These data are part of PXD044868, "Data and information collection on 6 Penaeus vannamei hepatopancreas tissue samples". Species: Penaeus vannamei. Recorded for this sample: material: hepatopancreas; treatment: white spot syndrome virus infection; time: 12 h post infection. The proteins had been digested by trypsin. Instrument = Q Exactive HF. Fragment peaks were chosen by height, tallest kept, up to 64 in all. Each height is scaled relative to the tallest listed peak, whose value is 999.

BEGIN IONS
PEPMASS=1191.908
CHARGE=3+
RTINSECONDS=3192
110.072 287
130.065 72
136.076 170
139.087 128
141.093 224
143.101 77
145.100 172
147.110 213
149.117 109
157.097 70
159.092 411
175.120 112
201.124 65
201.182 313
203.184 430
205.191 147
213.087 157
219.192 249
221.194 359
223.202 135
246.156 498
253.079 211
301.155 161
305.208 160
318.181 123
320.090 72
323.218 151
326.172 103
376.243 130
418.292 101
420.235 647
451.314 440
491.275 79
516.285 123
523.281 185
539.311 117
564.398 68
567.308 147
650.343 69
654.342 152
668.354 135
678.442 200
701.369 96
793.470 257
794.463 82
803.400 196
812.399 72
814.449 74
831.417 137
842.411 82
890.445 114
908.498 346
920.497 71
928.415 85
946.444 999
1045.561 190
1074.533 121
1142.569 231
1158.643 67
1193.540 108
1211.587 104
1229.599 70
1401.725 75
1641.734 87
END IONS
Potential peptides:
#1 [+304.2054]-DFTYDPVSWGDM[+15.9949]PDLINELHN[+0.9840]DNIK[+304.2054] (0.80)
#2 [+304.2054]-DFTYDPVSW[+15.9949]GDMPDLINELHN[+0.9840]DNIK[+304.2054] (0.15)
The site of the modification is ambiguous.
Precursor neutral mass: 3572.702 Da
Fragment assignments (first sequence): b5 (946.444); b1 (420.235); y1 (451.314); immonium W (159.092); y5 (908.498); immonium H (110.072); y4 (793.470); b7 (1142.569); y3 (678.442); y6 (1045.561); y6^2 (523.281); immonium Y (136.076); int DP (213.087); b2 (567.308); b4 (831.417); b3 (668.354); a2 (539.311); b8-H2O (1211.587); int PDL (326.172); y9^2 (701.369); y9 (1401.725); y11^2 (814.449); int GDM[+15.9949] (320.090); y13^2 (920.497); b8 (1229.599); b3-H2O (650.343); y2 (564.398); y7 (1158.643)